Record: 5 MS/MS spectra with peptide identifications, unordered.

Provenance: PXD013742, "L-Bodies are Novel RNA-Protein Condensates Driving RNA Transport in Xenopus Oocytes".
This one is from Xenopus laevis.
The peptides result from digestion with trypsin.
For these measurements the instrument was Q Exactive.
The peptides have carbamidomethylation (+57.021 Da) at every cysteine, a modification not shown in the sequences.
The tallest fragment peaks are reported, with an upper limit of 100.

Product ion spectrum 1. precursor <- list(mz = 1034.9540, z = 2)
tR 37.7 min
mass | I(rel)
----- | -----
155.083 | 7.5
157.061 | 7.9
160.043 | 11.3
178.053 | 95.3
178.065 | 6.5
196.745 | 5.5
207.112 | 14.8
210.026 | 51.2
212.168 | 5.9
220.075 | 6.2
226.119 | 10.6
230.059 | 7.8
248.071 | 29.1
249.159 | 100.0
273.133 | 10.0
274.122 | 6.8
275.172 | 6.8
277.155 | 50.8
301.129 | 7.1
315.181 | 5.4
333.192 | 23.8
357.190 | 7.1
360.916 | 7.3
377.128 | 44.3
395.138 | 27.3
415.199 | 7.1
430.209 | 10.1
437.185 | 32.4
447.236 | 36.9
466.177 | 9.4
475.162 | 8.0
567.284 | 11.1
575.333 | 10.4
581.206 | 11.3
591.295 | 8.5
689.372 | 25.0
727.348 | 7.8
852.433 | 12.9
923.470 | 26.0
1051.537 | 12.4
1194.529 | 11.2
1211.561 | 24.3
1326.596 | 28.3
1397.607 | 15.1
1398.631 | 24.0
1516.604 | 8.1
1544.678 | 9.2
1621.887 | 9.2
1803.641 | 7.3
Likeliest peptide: YICSFADCGAAYNKNWK isolated at M+1
Estimated probability: 0.99
Modifications: only the fixed ones; Molecular formula: C92H130N24O27S2; Theoretical neutral mass: 2066.8979 Da
Fragment ions: 220.075 [int. CS-CO], 230.059 [int. CS-H2O], 248.071 [int. CS], 249.159 [a2], 273.133 [int. NW-CO], 274.122 [int. IC], 277.155 [b2], 301.129 [int. NW], 315.181 [y2-H2O], 333.192 [y2], 357.190 [int. NKN], 377.128 [int. CSF-H2O], 395.138 [int. CSF], 430.209 [y3-NH3], 437.185 [b3], 447.236 [y3], 466.177 [int. CSFA], 575.333 [y4], 689.372 [y5], 852.433 [y6], 923.470 [y7], 1051.537 [y9], 1194.529 [y10-NH3], 1211.561 [y10], 1326.596 [y11], 1397.607 [y12], 1544.678 [y13]

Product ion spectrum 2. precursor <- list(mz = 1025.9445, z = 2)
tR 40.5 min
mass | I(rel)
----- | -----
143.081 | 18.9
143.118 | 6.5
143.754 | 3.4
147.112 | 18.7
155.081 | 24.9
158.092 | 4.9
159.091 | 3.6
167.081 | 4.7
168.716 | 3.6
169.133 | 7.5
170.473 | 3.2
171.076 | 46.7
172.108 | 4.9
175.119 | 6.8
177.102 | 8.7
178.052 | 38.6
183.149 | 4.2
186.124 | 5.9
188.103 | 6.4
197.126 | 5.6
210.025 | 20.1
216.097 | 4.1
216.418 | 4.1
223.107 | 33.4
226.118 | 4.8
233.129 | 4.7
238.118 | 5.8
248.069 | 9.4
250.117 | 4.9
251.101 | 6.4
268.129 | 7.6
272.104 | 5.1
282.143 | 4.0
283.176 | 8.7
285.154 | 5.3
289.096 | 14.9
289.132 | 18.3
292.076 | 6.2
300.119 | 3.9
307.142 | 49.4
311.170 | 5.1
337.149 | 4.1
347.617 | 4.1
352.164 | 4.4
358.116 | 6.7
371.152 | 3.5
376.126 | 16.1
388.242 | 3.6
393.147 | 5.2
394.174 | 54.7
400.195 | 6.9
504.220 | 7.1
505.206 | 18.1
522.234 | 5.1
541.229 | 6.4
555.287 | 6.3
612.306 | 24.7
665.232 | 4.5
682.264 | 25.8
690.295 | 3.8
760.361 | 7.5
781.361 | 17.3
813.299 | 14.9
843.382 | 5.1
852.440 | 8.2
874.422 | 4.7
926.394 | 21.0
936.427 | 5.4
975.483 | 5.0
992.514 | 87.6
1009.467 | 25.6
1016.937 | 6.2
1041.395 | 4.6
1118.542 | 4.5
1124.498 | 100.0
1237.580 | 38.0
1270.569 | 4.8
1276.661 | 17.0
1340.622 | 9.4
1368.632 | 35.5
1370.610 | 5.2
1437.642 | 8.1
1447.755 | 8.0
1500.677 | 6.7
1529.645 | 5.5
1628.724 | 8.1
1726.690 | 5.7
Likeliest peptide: SYNPYRVEDIMCQSCK isolated at M+1
Estimated probability: 0.99
Modifications: only the fixed ones; Molecular formula: C85H132N24O29S3; Theoretical neutral mass: 2048.8754 Da
Fragment ions: 147.112 [y1], 188.103 [int. QS-CO], 216.097 [int. QS], 223.107 [a2], 248.069 [int. SC], 251.101 [b2], 289.096 [int. CQ], 289.132 [y2-H2O], 292.076 [int. MC], 307.142 [y2], 337.149 [a3], 358.116 [int. CQS-H2O], 376.126 [int. CQS], 394.174 [y3], 504.220 [y4-H2O], 505.206 [y4-NH3], 522.234 [y4], 665.232 [y5-NH3], 682.264 [y5], 760.361 [int. PYRVED], 781.361 [b6], 813.299 [y6], 843.382 [y13++], 926.394 [y7], 1009.467 [b8], 1016.937 [precursor-NH3++], 1124.498 [b9], 1237.580 [b10], 1340.622 [a11], 1368.632 [b11]

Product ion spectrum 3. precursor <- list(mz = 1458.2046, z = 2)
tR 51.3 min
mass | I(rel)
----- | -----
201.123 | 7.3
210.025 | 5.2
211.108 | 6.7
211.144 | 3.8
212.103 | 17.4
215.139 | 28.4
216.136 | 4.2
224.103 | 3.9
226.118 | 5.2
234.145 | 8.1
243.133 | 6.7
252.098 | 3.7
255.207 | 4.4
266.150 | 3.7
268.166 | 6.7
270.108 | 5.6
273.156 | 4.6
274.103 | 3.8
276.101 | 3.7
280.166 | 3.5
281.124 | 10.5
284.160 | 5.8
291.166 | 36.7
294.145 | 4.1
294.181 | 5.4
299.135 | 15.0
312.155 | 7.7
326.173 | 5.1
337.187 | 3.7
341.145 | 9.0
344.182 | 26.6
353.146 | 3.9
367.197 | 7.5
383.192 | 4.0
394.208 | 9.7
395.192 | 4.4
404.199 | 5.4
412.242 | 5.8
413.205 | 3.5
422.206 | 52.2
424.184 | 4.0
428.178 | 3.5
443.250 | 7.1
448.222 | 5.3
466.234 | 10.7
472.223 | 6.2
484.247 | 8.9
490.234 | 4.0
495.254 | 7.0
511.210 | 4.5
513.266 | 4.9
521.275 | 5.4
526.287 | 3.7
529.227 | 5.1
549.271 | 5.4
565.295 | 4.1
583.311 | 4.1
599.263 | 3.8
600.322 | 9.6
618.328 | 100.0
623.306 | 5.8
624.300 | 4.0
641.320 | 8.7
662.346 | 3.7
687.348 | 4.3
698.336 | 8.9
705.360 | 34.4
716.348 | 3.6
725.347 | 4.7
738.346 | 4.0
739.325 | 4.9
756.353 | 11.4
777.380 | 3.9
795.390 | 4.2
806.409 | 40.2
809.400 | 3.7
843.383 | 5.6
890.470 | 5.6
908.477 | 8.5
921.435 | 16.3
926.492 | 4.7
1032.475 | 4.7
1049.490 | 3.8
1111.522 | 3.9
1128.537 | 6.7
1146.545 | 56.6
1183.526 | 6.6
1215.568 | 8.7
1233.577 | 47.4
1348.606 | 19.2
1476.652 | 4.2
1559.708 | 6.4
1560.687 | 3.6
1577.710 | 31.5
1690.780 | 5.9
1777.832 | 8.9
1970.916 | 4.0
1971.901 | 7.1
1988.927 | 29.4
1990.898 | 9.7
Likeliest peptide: TLEVTDGPLPNSITQDSPQDTSPVMGSK isolated at M+1
Estimated probability: 0.99
Modifications: none; Molecular formula: C122H200N32O48S; Theoretical neutral mass: 2913.3913 Da
Fragment ions: 201.123 [int. VT], 211.144 [int. PL], 212.103 [int. PN], 215.139 [b2], 216.136 [y2-H2O], 226.118 [int. PQ], 234.145 [y2], 243.133 [int. LE], 266.150 [int. SPV-H2O], 268.166 [int. GPL], 270.108 [int. DGP], 273.156 [y3-H2O], 274.103 [int. TDG], 276.101 [int. MGS], 281.124 [int. PNS-H2O], 284.160 [int. SPV], 291.166 [y3], 299.135 [int. PNS], 326.173 [b3-H2O], 341.145 [int. PQD], 344.182 [b3], 383.192 [int. DGPL], 404.199 [y4-H2O], 422.206 [y4], 428.178 [int. QDSP], 443.250 [b4], 472.223 [int. PVMGS], 513.266 [int. PNSIT], 521.275 [y5], 526.287 [b5-H2O], 529.227 [int. PQDTS], 600.322 [y6-H2O], 618.328 [y6], 641.320 [b6-H2O], 687.348 [y7-H2O], 698.336 [b7-H2O], 705.360 [y7], 716.348 [b7], 795.390 [b8-H2O], 806.409 [y8], 908.477 [b9-H2O], 921.435 [y9], 926.492 [b9], 1032.475 [y10-NH3], 1049.490 [y10], 1128.537 [y22++], 1146.545 [y11], 1215.568 [y12-H2O], 1233.577 [y12], 1348.606 [y13], 1476.652 [y14], 1559.708 [y15-H2O], 1560.687 [y15-NH3], 1577.710 [y15], 1777.832 [y17], 1970.916 [y19-H2O], 1971.901 [y19-NH3], 1988.927 [y19]

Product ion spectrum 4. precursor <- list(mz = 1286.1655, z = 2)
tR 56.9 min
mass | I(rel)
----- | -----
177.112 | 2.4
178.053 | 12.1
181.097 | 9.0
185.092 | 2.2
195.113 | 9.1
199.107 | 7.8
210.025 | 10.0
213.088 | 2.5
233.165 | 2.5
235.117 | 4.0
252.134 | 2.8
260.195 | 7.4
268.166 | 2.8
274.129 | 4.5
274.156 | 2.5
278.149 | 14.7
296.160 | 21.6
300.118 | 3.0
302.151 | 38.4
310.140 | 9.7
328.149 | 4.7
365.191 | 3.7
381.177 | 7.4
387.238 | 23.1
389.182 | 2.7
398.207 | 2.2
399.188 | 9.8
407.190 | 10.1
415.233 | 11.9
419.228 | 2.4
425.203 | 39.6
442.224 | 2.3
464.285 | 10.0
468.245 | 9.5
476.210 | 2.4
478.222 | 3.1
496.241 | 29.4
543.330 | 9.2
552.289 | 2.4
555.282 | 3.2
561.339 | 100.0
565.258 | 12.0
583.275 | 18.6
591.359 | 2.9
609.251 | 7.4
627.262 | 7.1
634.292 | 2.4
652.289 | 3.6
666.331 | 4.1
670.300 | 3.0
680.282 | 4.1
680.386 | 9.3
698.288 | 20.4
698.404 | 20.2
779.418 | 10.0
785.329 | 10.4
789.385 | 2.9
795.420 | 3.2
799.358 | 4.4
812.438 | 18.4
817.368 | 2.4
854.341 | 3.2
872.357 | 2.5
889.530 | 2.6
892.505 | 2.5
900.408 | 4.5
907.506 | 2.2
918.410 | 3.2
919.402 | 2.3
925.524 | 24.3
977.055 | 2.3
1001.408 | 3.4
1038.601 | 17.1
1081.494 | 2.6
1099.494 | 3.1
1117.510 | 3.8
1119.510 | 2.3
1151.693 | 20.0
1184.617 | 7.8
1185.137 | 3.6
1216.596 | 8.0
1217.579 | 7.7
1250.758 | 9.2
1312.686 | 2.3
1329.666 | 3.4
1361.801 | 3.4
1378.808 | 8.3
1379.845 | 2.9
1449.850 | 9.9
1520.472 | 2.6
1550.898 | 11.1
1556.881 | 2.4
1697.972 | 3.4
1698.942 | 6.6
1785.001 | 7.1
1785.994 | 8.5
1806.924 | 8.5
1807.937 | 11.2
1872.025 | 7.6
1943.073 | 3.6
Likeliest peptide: SDPPTEASSFTAQVIILNHPGFIK isolated at M+2
Estimated probability: 0.99
Modifications: none; Molecular formula: C117H181N29O36; Theoretical neutral mass: 2568.3224 Da
Fragment ions: 260.195 [y2], 278.149 [int. PPT-H2O], 296.160 [int. PPT], 300.118 [b3], 302.151 [int. PGF], 310.140 [int. DPP], 328.149 [int. PTE], 365.191 [int. LNH], 399.188 [int. PTEA], 407.190 [int. SFTA], 415.233 [int. PGFI], 425.203 [int. PPTE], 464.285 [y4], 496.241 [int. PPTEA], 561.339 [y5], 609.251 [b6-H2O], 627.262 [b6], 670.300 [a7], 680.282 [b7-H2O], 698.288 [b7], 698.404 [y6], 785.329 [b8], 795.420 [y7-NH3], 812.438 [y7], 854.341 [b9-H2O], 872.357 [b9], 925.524 [y8], 1001.408 [b10-H2O], 1038.601 [y9], 1151.693 [y10], 1250.758 [y11], 1361.801 [y12-NH3], 1378.808 [y12], 1449.850 [y13], 1550.898 [y14], 1697.972 [y15], 1785.001 [y16], 1785.994 [y16 isotope], 1872.025 [y17], 1943.073 [y18]

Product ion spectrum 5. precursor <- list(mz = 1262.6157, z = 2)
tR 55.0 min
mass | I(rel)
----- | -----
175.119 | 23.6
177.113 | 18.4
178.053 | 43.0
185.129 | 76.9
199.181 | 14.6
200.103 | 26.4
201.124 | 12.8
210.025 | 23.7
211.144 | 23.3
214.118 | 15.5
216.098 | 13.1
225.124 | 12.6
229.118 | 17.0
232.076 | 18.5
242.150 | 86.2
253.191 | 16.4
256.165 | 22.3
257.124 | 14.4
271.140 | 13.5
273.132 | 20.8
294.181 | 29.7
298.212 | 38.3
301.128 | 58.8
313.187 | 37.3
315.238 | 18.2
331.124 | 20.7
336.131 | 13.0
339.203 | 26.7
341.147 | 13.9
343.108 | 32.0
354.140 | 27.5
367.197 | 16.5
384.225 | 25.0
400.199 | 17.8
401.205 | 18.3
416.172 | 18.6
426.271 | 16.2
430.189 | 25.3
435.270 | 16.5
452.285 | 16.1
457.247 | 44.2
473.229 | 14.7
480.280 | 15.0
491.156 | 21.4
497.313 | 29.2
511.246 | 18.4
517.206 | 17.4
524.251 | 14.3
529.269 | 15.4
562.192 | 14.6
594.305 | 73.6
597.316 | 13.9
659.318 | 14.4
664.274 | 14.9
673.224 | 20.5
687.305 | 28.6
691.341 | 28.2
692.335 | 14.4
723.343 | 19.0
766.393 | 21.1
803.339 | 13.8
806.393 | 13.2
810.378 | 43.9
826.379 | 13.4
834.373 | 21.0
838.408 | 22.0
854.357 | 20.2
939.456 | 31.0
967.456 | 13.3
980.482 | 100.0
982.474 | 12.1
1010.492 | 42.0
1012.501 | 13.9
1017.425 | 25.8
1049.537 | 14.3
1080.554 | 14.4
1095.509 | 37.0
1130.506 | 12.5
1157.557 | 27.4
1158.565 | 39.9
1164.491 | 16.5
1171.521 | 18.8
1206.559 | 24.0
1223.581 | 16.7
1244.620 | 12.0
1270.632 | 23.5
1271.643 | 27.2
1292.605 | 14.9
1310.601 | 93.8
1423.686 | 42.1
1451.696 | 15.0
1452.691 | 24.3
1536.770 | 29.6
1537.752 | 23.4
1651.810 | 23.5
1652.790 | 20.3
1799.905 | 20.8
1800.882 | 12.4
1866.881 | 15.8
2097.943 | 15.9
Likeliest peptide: ALLQACSQDLLSQDGLSEHYFK isolated at M+1
Estimated probability: 0.99
Modifications: only the fixed ones; Molecular formula: C110H171N29O37S; Theoretical neutral mass: 2522.2111 Da
Fragment ions: 185.129 [b2], 294.181 [y2], 298.212 [b3], 313.187 [int. LQA], 331.124 [int. SQD], 336.131 [int. SEH-H2O], 354.140 [int. SEH], 426.271 [b4], 457.247 [y3], 480.280 [b5-NH3], 491.156 [int. CSQD], 497.313 [b5], 517.206 [int. SEHY], 594.305 [y4], 723.343 [y5], 810.378 [y6], 980.482 [y8], 1095.509 [y9], 1223.581 [y10], 1292.605 [y11-H2O], 1310.601 [y11], 1423.686 [y12], 1536.770 [y13], 1651.810 [y14], 1800.882 [b17], 1866.881 [y16], 2097.943 [y18]